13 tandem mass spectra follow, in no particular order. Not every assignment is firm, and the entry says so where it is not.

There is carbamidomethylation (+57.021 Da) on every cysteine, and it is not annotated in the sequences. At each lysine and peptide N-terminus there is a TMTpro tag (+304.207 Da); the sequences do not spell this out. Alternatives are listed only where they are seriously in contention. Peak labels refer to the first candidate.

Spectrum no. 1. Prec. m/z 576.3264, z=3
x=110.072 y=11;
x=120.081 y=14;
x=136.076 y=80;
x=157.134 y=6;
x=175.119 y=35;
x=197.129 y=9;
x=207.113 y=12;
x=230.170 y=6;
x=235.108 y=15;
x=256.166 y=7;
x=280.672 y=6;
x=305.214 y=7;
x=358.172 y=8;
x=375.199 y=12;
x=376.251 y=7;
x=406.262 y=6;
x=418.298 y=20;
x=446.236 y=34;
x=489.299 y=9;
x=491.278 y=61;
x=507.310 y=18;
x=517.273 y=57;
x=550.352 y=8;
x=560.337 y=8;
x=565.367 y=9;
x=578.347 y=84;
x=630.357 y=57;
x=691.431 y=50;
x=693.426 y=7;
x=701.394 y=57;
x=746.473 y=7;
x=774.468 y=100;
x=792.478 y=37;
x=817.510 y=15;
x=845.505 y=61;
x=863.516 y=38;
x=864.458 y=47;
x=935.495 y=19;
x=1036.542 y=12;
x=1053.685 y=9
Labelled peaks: {"175.119": "y1 +R", "375.199": "y3 +AE", "446.236": "y4 +A", "517.273": "y5 +A", "630.357": "y6 +L", "701.394": "y7 +A", "864.458": "y8 +Y", "935.495": "y9 +A", "1036.542": "y10 +T", "406.262": "b1 +T", "507.310": "b2 +T", "578.347": "b3 +A", "691.431": "b4 +L", "792.478": "b5 +T", "863.516": "b6 +A", "358.172": "y3-NH3", "489.299": "b2-H2O", "560.337": "b3-H2O", "774.468": "b5-H2O", "845.505": "b6-H2O", "550.352": "a3", "207.113": "internal AY-CO", "235.108": "internal AY", "256.166": "internal ALA", "136.076": "immonium Y", "305.214": "intact tag"}
Best match: TTALTAYALAAAER (0.99)

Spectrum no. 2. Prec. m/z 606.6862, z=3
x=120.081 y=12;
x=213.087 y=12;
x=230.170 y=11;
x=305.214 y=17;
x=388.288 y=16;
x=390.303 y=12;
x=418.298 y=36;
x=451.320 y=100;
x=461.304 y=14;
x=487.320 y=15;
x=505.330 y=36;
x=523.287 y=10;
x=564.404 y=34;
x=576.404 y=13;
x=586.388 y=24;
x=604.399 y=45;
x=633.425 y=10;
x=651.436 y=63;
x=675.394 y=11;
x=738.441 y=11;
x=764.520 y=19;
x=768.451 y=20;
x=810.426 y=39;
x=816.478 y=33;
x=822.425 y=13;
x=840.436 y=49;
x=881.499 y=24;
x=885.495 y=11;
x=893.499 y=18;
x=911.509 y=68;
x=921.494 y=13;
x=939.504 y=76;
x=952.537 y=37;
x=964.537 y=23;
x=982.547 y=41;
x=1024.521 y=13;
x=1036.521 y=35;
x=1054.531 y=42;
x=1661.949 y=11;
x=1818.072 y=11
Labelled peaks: {"451.320": "y1 +K", "564.404": "y2 +L", "651.436": "y3 +S", "764.520": "y4 +L", "418.298": "b1 +I", "505.330": "b2 +S", "604.399": "b3 +V", "840.436": "b5 +PD[+23.9581]", "939.504": "b6 +V", "1054.531": "b7 +D", "633.425": "y3-H2O", "487.320": "b2-H2O", "586.388": "b3-H2O", "822.425": "b5-H2O", "921.494": "b6-H2O", "1036.521": "b7-H2O", "390.303": "a1", "576.404": "a3", "911.509": "a6", "305.214": "intact tag"}
Best match: ISVPDVDLSLK plus an aluminium ion in place of three protons (+23.958 Da), site not determined (0.90)

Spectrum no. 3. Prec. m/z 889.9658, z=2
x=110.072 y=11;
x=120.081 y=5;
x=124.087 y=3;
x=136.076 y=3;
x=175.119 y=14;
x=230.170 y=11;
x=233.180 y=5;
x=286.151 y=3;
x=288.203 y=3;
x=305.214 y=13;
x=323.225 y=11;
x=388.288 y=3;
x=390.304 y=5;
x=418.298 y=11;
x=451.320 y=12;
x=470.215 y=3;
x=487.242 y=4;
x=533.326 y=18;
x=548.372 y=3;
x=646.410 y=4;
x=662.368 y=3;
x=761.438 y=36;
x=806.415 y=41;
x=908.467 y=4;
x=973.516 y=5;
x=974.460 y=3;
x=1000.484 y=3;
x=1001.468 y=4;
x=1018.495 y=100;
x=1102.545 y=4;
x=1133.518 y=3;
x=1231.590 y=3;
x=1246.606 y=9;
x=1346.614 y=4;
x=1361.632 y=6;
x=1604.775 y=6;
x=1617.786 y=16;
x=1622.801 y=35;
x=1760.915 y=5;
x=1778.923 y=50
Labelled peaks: {"175.119": "y1 +R", "806.415": "y6", "1018.495": "y8 +PD", "1133.518": "y9 +D", "1246.606": "y10 +I", "1361.632": "y11 +D", "418.298": "b1 +L", "533.326": "b2 +D", "646.410": "b3 +I", "761.438": "b4 +D", "973.516": "b6 +PD", "286.151": "y2-NH3", "487.242": "y3-H2O", "1000.484": "y8-H2O", "1001.468": "y8-NH3", "390.304": "a1", "1778.923": "p", "305.214": "intact tag"}
Best match: LDIDPDSITW[+15.9949]QR (0.75)

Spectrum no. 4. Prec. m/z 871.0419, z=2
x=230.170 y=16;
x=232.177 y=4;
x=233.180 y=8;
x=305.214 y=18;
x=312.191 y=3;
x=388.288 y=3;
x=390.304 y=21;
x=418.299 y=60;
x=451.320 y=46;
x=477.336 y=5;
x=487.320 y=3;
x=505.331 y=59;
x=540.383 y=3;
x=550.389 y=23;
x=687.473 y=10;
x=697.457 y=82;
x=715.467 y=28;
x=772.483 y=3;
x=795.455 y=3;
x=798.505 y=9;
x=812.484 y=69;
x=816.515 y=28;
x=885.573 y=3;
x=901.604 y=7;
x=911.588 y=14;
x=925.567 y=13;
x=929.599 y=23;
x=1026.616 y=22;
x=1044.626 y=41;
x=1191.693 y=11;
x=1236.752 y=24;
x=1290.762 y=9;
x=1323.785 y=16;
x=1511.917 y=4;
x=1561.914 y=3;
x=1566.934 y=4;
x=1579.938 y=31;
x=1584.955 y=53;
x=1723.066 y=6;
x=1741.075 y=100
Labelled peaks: {"451.320": "y1 +K", "550.389": "y2 +V", "697.457": "y3 +F", "812.484": "y4 +N[+0.9840]", "925.567": "y5 +I", "1026.616": "y6 +T", "1236.752": "y8 +PI", "1323.785": "y9 +S", "418.299": "b1 +L", "505.331": "b2 +S", "715.467": "b4 +PI", "816.515": "b5 +T", "929.599": "b6 +I", "1044.626": "b7 +N[+0.9840]", "1191.693": "b8 +F", "1290.762": "b9 +V", "795.455": "y4-NH3", "487.320": "b2-H2O", "798.505": "b5-H2O", "911.588": "b6-H2O", "390.304": "a1", "477.336": "a2", "687.473": "a4", "901.604": "a6", "1741.075": "p", "312.191": "internal PIT", "305.214": "intact tag"}
Best match: LSPITIN[+0.9840]FVK (0.99)

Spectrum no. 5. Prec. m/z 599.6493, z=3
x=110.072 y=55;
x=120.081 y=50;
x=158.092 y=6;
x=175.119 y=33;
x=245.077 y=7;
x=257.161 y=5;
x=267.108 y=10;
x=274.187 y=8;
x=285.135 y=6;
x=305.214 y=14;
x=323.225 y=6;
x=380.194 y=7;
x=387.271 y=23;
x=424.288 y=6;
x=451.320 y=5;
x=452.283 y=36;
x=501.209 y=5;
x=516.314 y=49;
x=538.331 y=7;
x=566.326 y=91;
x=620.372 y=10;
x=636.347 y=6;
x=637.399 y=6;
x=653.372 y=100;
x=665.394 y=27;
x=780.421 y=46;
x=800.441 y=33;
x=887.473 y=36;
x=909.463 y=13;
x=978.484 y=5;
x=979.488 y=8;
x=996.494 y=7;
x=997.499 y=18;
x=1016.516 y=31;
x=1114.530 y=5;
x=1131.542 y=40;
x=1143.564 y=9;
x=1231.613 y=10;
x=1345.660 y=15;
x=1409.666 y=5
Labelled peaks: {"175.119": "y1 +R", "274.187": "y2 +V", "387.271": "y3 +L", "516.314": "y4 +E", "653.372": "y5 +H", "800.441": "y6 +F", "887.473": "y7 +S", "1016.516": "y8 +E", "1131.542": "y9 +D", "452.283": "b1 +F", "566.326": "b2 +N", "665.394": "b3 +V", "780.421": "b4 +D", "909.463": "b5 +E", "996.494": "b6 +S", "1143.564": "b7 +F", "1409.666": "b9 +HE", "158.092": "y1-NH3", "257.161": "y2-NH3", "636.347": "y5-NH3", "978.484": "b6-H2O", "424.288": "a1", "538.331": "a2", "637.399": "a3", "245.077": "internal DE", "267.108": "internal HE", "285.135": "internal FH", "380.194": "internal HEL", "501.209": "internal ESFH", "110.072": "immonium H", "120.081": "immonium F", "305.214": "intact tag", "979.488": "b6-H2O M+1", "997.499": "b6 M+1"}
Best match: FNVDESFHELVR isolated at M+1 (0.99)

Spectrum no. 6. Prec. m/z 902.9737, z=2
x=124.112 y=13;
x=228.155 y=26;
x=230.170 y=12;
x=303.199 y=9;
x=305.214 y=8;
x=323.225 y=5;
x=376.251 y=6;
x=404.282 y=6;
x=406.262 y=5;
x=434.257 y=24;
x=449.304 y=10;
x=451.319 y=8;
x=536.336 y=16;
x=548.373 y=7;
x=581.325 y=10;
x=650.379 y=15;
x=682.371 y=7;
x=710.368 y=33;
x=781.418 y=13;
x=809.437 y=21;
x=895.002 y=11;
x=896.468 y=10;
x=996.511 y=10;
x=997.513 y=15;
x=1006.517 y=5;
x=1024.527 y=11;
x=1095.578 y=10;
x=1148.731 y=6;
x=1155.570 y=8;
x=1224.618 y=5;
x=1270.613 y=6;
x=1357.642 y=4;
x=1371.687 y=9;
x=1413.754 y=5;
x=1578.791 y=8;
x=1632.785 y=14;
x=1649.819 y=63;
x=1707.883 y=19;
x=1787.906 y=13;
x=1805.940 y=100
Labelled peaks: {"451.319": "y1 +K", "781.418": "y4 +M[+15.9949]NS[-18.0106]", "996.511": "y6 +SQ", "1095.578": "y7 +V", "1224.618": "y8 +E", "1371.687": "y9 +F", "434.257": "b1 +E", "581.325": "b2 +F", "710.368": "b3 +E", "809.437": "b4 +V", "896.468": "b5 +S", "1024.527": "b6 +Q", "1006.517": "b6-H2O", "406.262": "a1", "682.371": "a3", "305.214": "intact tag"}
Best match: EFEVSQM[+15.9949]NS[-18.0106]K (0.90)

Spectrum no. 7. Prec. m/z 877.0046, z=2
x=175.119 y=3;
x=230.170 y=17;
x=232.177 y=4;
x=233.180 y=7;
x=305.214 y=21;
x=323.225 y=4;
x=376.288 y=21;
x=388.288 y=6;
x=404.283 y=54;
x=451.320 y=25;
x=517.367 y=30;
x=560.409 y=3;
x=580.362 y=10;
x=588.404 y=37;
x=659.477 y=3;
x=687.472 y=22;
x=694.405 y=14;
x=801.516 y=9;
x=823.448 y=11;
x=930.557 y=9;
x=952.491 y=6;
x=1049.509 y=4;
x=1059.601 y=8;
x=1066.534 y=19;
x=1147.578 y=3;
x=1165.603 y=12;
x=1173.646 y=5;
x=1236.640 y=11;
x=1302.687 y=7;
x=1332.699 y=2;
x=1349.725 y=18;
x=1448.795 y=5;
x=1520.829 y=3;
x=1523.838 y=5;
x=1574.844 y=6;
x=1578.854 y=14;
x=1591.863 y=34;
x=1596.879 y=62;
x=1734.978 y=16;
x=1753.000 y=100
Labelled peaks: {"451.320": "y1 +K", "580.362": "y2 +E", "694.405": "y3 +N", "823.448": "y4 +E", "952.491": "y5 +Q[+0.9840]", "1066.534": "y6 +N", "1165.603": "y7 +V", "1236.640": "y8 +A", "1349.725": "y9 +L", "404.283": "b1 +V", "517.367": "b2 +L", "588.404": "b3 +A", "687.472": "b4 +V", "801.516": "b5 +N", "930.557": "b6 +Q[+0.9840]", "1059.601": "b7 +E", "1173.646": "b8 +N", "1302.687": "b9 +E", "1049.509": "y6-NH3", "1332.699": "y9-NH3", "376.288": "a1", "560.409": "a3", "659.477": "a4", "1753.000": "p", "305.214": "intact tag"}
Best match: VLAVNQ[+0.9840]ENEK (0.99)

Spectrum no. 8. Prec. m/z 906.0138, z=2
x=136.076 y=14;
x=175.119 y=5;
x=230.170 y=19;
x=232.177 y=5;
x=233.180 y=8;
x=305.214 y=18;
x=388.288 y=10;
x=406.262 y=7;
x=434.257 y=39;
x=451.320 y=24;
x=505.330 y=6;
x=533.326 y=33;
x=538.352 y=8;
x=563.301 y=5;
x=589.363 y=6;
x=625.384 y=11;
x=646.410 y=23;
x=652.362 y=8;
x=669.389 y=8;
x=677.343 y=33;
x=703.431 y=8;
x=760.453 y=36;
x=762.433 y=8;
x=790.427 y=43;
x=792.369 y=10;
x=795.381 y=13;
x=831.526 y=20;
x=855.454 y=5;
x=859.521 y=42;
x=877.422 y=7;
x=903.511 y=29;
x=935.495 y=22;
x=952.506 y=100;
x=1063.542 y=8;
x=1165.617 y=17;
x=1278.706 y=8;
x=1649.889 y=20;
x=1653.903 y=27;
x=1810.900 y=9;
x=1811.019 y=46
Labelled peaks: {"451.320": "y1 +K", "669.389": "y2 +W[+31.9898]", "855.454": "y4 +GE", "952.506": "y5 +P", "1165.617": "y8 +GGV", "1278.706": "y9 +I", "434.257": "b1 +E", "533.326": "b2 +V", "646.410": "b3 +I", "703.431": "b4 +G", "760.453": "b5 +G", "859.521": "b6 +V", "652.362": "y2-NH3", "406.262": "a1", "505.330": "a2", "831.526": "a6", "1811.019": "p", "305.214": "intact tag"}
Best match: EVIGGVPGEW[+31.9898]K (0.90)

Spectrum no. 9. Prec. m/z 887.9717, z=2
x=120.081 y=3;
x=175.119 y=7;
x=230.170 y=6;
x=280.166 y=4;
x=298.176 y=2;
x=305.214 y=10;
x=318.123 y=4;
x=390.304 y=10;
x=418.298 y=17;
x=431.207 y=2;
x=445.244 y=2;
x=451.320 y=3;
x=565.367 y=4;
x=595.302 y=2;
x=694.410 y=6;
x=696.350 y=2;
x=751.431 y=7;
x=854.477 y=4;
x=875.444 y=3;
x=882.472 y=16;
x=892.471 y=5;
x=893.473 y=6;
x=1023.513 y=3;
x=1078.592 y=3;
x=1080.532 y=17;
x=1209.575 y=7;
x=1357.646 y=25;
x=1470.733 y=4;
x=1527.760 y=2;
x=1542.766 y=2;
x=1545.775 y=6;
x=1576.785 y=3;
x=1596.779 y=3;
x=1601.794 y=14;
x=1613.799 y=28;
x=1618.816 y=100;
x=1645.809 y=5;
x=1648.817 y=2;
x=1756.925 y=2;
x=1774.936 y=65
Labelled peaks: {"175.119": "y1 +R", "595.302": "y4 +FIC", "696.350": "y5 +T", "892.471": "y7 +PV", "1023.513": "y8 +M", "1080.532": "y9 +G", "1209.575": "y10 +E", "418.298": "b1 +I", "565.367": "b2 +F", "694.410": "b3 +E", "751.431": "b4 +G", "882.472": "b5 +M", "1078.592": "b7 +PV", "318.123": "y2-NH3", "431.207": "y3-NH3", "875.444": "y7-NH3", "390.304": "a1", "854.477": "a5", "280.166": "internal PVT-H2O", "298.176": "internal PVT", "445.244": "internal PVTF", "120.081": "immonium F", "305.214": "intact tag", "893.473": "y7 M+1"}
Best match: IFEGMPVTFICR isolated at M+1 (0.99)

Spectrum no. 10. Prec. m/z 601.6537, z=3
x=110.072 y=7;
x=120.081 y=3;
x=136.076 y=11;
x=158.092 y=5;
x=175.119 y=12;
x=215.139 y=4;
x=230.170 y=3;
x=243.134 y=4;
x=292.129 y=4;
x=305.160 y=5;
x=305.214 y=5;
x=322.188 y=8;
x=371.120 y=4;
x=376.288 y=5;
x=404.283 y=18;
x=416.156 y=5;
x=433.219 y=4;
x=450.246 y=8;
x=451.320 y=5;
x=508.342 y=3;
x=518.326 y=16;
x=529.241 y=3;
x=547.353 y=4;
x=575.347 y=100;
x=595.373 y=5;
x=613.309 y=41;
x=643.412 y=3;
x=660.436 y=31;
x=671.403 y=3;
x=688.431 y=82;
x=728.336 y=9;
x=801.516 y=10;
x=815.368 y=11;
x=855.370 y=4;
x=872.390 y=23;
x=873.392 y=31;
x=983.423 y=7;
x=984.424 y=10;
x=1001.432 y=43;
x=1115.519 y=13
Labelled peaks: {"175.119": "y1 +R", "322.188": "y2 +F", "450.246": "y3 +Q", "613.309": "y4 +Y", "728.336": "y5 +D", "815.368": "y6 +S", "872.390": "y7 +G", "1001.432": "y8 +E", "404.283": "b1 +V", "518.326": "b2 +N", "575.347": "b3 +G", "688.431": "b4 +L", "801.516": "b5 +I", "158.092": "y1-NH3", "305.160": "y2-NH3", "433.219": "y3-NH3", "855.370": "y7-NH3", "983.423": "y8-H2O", "671.403": "b4-NH3", "376.288": "a1", "547.353": "a3", "660.436": "a4", "215.139": "internal IE-CO", "243.134": "internal IE", "292.129": "internal YQ", "120.081": "immonium F", "136.076": "immonium Y", "305.214": "intact tag", "873.392": "y7 M+1", "984.424": "y8-H2O M+1"}
Best match: VNGLIEGSDYQFR isolated at M+1 (0.99)

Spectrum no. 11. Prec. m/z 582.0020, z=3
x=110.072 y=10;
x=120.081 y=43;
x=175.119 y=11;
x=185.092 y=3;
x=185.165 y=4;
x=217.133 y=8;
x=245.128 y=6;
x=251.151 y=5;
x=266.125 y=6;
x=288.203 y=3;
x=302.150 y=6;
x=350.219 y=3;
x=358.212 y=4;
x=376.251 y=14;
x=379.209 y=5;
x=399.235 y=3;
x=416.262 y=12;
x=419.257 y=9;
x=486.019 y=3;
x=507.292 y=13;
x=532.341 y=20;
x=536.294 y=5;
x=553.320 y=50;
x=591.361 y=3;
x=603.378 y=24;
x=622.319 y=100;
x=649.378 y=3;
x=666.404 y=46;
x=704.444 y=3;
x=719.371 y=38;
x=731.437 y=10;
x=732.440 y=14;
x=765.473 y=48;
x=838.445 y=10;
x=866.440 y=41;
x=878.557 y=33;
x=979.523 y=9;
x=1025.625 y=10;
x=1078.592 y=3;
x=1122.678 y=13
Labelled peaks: {"175.119": "y1 +R", "288.203": "y2 +L", "416.262": "y3 +Q", "553.320": "y4 +H", "666.404": "y5 +L", "765.473": "y6 +V", "878.557": "y7 +L", "1025.625": "y8 +F", "1122.678": "y9 +P", "376.251": "b1 +A", "507.292": "b2 +M", "622.319": "b3 +D", "719.371": "b4 +P", "866.440": "b5 +F", "979.523": "b6 +L", "1078.592": "b7 +V", "399.235": "y3-NH3", "536.294": "y4-NH3", "649.378": "y5-NH3", "838.445": "a5", "217.133": "internal PF-CO", "245.128": "internal PF", "251.151": "internal LH", "266.125": "internal HQ", "350.219": "internal VLH", "358.212": "internal PFL", "379.209": "internal LHQ", "110.072": "immonium H", "120.081": "immonium F"}
Best match: AMDPFLVLHQLR (0.99)

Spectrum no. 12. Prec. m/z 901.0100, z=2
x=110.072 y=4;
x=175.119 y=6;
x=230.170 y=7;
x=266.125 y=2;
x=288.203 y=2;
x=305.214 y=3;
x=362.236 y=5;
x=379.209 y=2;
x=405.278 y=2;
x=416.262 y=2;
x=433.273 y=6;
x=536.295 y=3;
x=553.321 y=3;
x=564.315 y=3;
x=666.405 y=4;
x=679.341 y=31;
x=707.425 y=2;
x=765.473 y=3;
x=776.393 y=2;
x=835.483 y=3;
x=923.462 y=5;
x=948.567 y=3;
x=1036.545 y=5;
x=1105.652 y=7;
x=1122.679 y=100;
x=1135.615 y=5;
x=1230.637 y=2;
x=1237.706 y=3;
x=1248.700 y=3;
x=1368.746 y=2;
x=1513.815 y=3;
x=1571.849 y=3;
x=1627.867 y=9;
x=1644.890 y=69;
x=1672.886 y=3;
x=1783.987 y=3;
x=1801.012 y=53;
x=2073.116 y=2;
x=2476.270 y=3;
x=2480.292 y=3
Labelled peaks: {"175.119": "y1 +R", "288.203": "y2 +L", "416.262": "y3 +Q", "553.321": "y4 +H", "666.405": "y5 +L", "765.473": "y6 +V", "1122.679": "y9 +PFL", "1237.706": "y10 +D", "1368.746": "y11 +M", "362.236": "b1 +G", "433.273": "b2 +A", "564.315": "b3 +M", "679.341": "b4 +D", "776.393": "b5 +P", "923.462": "b6 +F", "1036.545": "b7 +L", "1135.615": "b8 +V", "1248.700": "b9 +L", "1513.815": "b11 +HQ", "536.295": "y4-NH3", "1105.652": "y9-NH3", "405.278": "a2", "1801.012": "p", "266.125": "internal HQ", "379.209": "internal LHQ", "707.425": "internal PFLVLH", "110.072": "immonium H", "305.214": "intact tag"}
Best match: GAMDPFLVLHQLR (0.99)

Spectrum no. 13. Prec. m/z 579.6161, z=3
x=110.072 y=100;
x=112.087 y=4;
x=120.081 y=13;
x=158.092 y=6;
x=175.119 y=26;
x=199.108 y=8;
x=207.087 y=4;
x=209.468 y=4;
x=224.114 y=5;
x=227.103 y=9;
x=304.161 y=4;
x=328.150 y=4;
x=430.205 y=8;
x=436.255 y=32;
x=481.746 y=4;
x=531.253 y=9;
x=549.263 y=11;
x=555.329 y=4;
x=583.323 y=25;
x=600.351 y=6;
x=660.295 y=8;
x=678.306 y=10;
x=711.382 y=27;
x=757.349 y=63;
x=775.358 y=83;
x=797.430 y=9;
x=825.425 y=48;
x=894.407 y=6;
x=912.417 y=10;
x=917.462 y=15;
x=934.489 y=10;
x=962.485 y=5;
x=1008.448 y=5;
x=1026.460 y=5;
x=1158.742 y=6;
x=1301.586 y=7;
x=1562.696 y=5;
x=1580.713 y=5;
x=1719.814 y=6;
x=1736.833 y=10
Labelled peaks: nothing assigned
Best match: unidentified

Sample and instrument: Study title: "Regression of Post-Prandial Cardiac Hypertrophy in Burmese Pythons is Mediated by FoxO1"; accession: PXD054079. Taxon: Python bivittatus. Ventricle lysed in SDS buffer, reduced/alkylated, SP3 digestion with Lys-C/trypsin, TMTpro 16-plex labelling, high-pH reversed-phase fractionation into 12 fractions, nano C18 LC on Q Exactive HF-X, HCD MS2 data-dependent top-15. The protease used was trypsin. Acquisition was done on Q Exactive HF-X. Fragment m/z values are singly charged equivalents where a charge could be assigned, and as recorded otherwise.